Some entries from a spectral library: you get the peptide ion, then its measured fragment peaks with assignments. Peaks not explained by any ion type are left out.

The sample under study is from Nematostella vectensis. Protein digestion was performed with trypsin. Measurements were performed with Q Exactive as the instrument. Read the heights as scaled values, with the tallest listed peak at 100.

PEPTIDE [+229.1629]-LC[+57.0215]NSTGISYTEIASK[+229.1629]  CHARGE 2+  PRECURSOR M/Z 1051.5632
- 1568.776; 4 <b(12)>
- 1455.695; 10 <b(11)>
- 1398.763; 4 <y(11)>
- 1326.650; 4 <b(10)>
- 1297.710; 7 <y(10)>
- 1225.608; 4 <b(9)>
- 1127.610; 17 <y(8)>
- 1062.543; 11 <b(8)>
- 1040.578; 7 <y(7)>
- 975.510; 22 <b(7)>
- 947.514; 7 <a(7)>
- 877.515; 10 <y(6)>
- 862.425; 20 <b(6)>
- 805.405; 10 <b(5)>
- 777.411; 4 <a(5)>
- 776.467; 7 <y(5)>
- 704.357; 11 <b(4)>
- 676.361; 6 <a(4)>
- 647.426; 17 <y(4)>
- 617.325; 14 <b(3)>
- 589.330; 5 <a(3)>
- 534.343; 32 <y(3)>
- 503.283; 14 <b(2)>
- 475.289; 6 <a(2)>
- 463.306; 33 <y(2)>
- 376.274; 30 <y(1)>
- 343.253; 25 <b(1)>
- 315.258; 16 <a(1)>
- 230.169; 100 <whole tag>
- 136.075; 8 <immonium Y>
Confidence: firm

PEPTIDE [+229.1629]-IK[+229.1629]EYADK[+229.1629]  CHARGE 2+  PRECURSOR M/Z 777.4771
- 1211.700; 10 <y(6)>
- 1178.678; 49 <b(6)>
- 1063.647; 5 <b(5)>
- 992.611; 5 <b(4)>
- 854.443; 7 <y(5)>
- 829.551; 12 <b(3)>
- 768.471; 8 <p-H2O 2+>
- 725.401; 8 <y(4)>
- 700.509; 10 <b(2)>
- 606.353; 7 <y(6) 2+>
- 589.843; 12 <b(6) 2+>
- 562.337; 8 <y(3)>
- 491.300; 6 <y(2)>
- 376.274; 67 <y(1)>
- 343.253; 8 <b(1)>
- 315.258; 8 <a(1)>
- 230.169; 100 <whole tag>
- 136.075; 4 <immonium Y>
Confidence: firm

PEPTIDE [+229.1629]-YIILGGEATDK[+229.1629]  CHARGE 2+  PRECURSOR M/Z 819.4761
- 1245.714; 4 <y(10)>
- 1132.637; 10 <y(9)>
- 1019.553; 9 <y(8)>
- 975.569; 3 <b(7)>
- 906.469; 16 <y(7)>
- 849.453; 3 <y(6)>
- 789.506; 3 <b(5)>
- 732.481; 9 <b(4)>
- 663.383; 7 <y(4)>
- 619.399; 26 <b(3)>
- 592.346; 5 <y(3)>
- 506.316; 36 <b(2)>
- 491.302; 5 <y(2)>
- 393.232; 43 <b(1)>
- 376.274; 46 <y(1)>
- 365.237; 13 <a(1)>
- 230.169; 100 <whole tag>
- 136.075; 5 <immonium Y>
Confidence: firm

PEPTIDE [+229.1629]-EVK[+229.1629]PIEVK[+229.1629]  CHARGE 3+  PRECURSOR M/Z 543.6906
- 1270.845; 21 <y(7)>
- 1253.780; 14 <b(7)>
- 1225.789; 3 <a(7)>
- 1171.779; 19 <y(6)>
- 1154.713; 46 <b(6)>
- 1126.719; 9 <a(6)>
- 1025.672; 16 <b(5)>
- 997.676; 18 <a(5)>
- 912.587; 5 <b(4)>
- 815.535; 52 <b(3)>
- 814.519; 63 <y(5)>
- 796.510; 4 <y(5)-H2O>
- 787.541; 29 <a(3)>
- 717.469; 6 <y(4)>
- 604.384; 23 <y(3)>
- 475.343; 28 <y(2)>
- 458.279; 20 <b(2)>
- 457.332; 4 <y(2)-H2O>
- 430.284; 8 <a(2)>
- 376.274; 34 <y(1)>
- 359.211; 36 <b(1)>
- 340.185; 3 <internal PIE>
- 331.216; 14 <a(1)>
- 230.169; 100 <whole tag>
Confidence: firm